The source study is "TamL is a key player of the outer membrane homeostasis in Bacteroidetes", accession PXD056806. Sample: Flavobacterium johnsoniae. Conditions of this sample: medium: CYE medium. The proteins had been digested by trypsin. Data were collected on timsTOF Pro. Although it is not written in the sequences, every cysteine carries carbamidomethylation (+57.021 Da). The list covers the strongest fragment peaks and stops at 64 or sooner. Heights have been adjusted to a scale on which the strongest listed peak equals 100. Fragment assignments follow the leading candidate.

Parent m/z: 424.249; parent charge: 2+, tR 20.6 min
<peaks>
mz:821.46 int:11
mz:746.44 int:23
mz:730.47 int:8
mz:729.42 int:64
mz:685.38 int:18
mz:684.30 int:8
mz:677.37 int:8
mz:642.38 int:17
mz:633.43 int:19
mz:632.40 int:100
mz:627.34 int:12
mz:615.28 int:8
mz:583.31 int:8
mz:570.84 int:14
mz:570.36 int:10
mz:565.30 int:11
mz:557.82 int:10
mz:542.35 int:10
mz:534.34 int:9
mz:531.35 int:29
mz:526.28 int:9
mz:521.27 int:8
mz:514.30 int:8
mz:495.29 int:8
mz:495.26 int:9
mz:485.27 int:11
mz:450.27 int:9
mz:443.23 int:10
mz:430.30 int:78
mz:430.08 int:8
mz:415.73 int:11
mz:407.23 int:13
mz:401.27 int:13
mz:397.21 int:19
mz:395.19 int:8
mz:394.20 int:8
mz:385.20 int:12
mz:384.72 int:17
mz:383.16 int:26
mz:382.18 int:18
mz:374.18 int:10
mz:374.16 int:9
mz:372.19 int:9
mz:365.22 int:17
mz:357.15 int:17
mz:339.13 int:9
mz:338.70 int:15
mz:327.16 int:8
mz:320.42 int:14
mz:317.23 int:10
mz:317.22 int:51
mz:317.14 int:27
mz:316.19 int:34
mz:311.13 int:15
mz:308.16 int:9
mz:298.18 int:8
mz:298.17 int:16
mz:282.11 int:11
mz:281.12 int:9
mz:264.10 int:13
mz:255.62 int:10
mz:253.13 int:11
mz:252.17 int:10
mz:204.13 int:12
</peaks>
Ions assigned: 204.13: y2 +GK; 317.22: y3 +L; 430.30: y4 +L; 531.35: y5 +T; 632.40: y6 +T; 746.44: y7 +N; 317.14: b3 +TNT; 729.42: y7-NH3; 627.34: b6-NH3; 415.73: precursor-NH3++; 298.18: internal-TTL-H2O; 316.19: internal-TTL
Likeliest peptide: TNTTLLGK (0.99)
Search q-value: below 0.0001; Stretches of unproven order: G7-K8